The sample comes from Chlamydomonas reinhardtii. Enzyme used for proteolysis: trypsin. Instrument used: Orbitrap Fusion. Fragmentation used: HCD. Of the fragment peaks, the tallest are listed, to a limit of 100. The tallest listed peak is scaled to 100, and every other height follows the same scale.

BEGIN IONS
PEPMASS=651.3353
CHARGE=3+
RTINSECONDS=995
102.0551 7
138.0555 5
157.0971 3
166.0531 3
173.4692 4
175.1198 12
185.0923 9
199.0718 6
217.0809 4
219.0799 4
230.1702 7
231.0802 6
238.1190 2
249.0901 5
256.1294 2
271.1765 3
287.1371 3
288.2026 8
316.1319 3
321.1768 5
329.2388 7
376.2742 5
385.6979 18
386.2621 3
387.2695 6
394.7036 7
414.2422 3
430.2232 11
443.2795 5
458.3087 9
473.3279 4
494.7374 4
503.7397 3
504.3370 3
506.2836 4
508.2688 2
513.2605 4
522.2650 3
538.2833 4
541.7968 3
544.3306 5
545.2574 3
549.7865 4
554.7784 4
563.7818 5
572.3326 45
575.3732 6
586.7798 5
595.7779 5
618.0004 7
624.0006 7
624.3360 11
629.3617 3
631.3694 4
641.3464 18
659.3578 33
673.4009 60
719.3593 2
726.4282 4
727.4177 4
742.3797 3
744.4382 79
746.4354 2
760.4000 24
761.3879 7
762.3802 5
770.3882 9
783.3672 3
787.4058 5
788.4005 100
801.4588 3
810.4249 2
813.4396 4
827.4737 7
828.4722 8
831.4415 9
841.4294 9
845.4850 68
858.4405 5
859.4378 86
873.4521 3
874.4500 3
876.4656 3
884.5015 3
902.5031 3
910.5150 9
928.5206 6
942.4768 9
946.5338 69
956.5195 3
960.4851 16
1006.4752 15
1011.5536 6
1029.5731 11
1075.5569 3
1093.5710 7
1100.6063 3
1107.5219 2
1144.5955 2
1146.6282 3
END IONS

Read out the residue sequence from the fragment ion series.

Charge 3+ and m/z 651.3353 put the neutral mass of the precursor at 1950.984 Da.

The y ladder begins at 19.018 (water plus a proton) and is read from the C-terminus:
y1 175.1198: +156.1020 = R
y2 288.2026: +113.0828 = L/I
y3 387.2695: +99.0669 = V
y4 458.3087: +71.0392 = A
y6 673.4009: +215.0922 = possibly N + T, or Q + S
y7 744.4382: +71.0373 = A
y8 845.4850: +101.0468 = T
y9 946.5338: +101.0488 = T
y10 1093.5710: +147.0372 = M(+15.99)
Delta mass, final y ion to intact peptide (MH+): 858.42 = an unread stretch

b ladder, starting at 1.007 for a proton, read from the N-terminus:
b1 329.2388: +328.2315 = V with the terminal +229.16
b2 386.2621: +57.0233 = G
b3 443.2795: +57.0174 = G
b5 659.3578: +216.0783 = possibly D + T, or E + S
b6 788.4005: +129.0427 = E
b7 859.4378: +71.0373 = A
b8 1006.4752: +147.0374 = M(+15.99)
b9 1107.5219: +101.0467 = T

Putting the steps together: (+229.16)-VGG<gap 216.0783>EAM(+15.99)TTA<gap 215.0922>AVLR. This is not a full sequence. Mass does not tell L from I, so L stands for either.

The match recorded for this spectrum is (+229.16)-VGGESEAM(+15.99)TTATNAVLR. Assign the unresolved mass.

ES weighs 216.075, for the gap of 216.0783.
TN weighs 215.091, for the gap of 215.0922.
The whole peptide comes to 1950.988 Da, against 1950.984 measured.

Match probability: 0.99
Peak identities: 175.1198 (y1 +R); 288.2026 (y2 +L); 387.2695 (y3 +V); 458.3087 (y4 +A); 673.4009 (y6 +TN); 744.4382 (y7 +A); 845.4850 (y8 +T); 946.5338 (y9 +T); 1093.5710 (y10 +M(+15.99)); 329.2388 (b1 +(+229.16)-V); 386.2621 (b2 +G); 443.2795 (b3 +G); 659.3578 (b5 +ES); 788.4005 (b6 +E); 859.4378 (b7 +A); 1006.4752 (b8 +M(+15.99)); 1107.5219 (b9 +T); 271.1765 (y2-17); 726.4282 (y7-18); 727.4177 (y7-17); 827.4737 (y8-18); 414.2422 (y8-18^2); 928.5206 (y9-18); 1029.5731 (y10-64); 1075.5569 (y10-18); 538.2833 (y10-18^2); 1100.6063 (y11-64); 641.3464 (b5-18); 770.3882 (b6-18); 841.4294 (b7-18); 942.4768 (b8-64); 831.4415 (a7); 199.0718 (internal-ES-18); 217.0809 (internal-ES); 219.0799 (internal-AM(+15.99)); 231.0802 (internal-M(+15.99)T-18); 249.0901 (internal-M(+15.99)T); 287.1371 (internal-ATN); 102.0551 (Imm-E); 230.1702 (whole tag)